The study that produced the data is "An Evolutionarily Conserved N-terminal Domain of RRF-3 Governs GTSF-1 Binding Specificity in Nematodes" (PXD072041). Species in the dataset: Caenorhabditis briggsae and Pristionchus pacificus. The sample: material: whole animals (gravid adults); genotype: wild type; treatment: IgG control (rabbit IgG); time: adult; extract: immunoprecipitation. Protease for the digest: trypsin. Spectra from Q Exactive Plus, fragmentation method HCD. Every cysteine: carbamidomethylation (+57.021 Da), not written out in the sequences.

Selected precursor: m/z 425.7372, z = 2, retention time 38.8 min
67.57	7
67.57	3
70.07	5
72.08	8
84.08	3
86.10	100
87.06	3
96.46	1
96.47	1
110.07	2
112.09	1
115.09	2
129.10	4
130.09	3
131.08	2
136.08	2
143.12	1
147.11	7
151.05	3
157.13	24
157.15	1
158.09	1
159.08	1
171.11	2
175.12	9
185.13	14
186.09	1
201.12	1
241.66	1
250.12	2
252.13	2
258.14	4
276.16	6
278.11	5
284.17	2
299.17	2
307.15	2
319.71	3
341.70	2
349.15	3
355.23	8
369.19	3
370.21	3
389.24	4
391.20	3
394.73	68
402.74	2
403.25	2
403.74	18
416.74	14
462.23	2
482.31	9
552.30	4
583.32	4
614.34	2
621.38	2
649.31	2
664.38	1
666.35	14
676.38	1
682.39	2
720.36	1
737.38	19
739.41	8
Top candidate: LANYIEK
Assignment confidence: 0.45
Other candidates: IANYLEK (confidence 0.45); LANYLEK (confidence 0.05)
The sequence fits with Ile and with Leu.
Identified fragments (first sequence): immonium K-NH3 = 84.08, immonium L/I = 86.10, immonium N = 87.06, y1-H2O = 129.10, y1-NH3 = 130.09, immonium Y = 136.08, y1 = 147.11, a2 = 157.13, internal-AN-CO = 158.09, b2 = 185.13, internal-AN = 186.09, internal-NY-CO = 250.12, y2-H2O = 258.14, y2 = 276.16, internal-NY = 278.11, b3 = 299.17, internal-ANY = 349.15, y3 = 389.24, internal-NYI = 391.20, b4 = 462.23, y4 = 552.30, y5-NH3 = 649.31, y5 = 666.35, y6-NH3 = 720.36, y6 = 737.38